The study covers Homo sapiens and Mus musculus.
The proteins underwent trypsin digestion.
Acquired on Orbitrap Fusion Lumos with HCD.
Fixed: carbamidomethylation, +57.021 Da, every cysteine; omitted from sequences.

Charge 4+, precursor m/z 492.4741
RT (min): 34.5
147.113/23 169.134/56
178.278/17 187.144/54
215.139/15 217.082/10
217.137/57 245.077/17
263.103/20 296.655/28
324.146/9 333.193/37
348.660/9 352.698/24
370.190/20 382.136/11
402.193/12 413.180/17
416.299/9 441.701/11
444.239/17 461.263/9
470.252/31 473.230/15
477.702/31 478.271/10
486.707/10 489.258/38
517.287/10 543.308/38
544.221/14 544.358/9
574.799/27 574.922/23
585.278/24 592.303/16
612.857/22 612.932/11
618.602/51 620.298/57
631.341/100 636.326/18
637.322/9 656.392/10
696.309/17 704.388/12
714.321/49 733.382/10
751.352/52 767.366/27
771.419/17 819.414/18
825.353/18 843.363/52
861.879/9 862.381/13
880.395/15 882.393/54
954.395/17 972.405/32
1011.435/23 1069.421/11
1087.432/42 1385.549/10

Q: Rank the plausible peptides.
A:
1. IMNRAFFDEEEDHWK: near certain

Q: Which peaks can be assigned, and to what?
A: y1 = 147.113; y2 = 333.193; y3 = 470.252; y4 = 585.278; y5 = 714.321; y6 = 843.363; y7 = 972.405; y7 2+ = 486.707; y8 = 1087.432; y8 2+ = 544.221; y13 2+ = 861.879; y13 3+ = 574.922; y14 3+ = 618.602; b6 = 733.382; y5-H2O = 696.309; y5-H2O 2+ = 348.660; y6-H2O = 825.353; y6-H2O 2+ = 413.180; y7-H2O = 954.395; y7-H2O 2+ = 477.702; y8-H2O = 1069.421; a2 = 217.137; int. EDH = 382.136; int. MNR = 402.193; int. MNRA = 473.230; int. NRAF = 489.258; y13 2+ M+1 = 862.381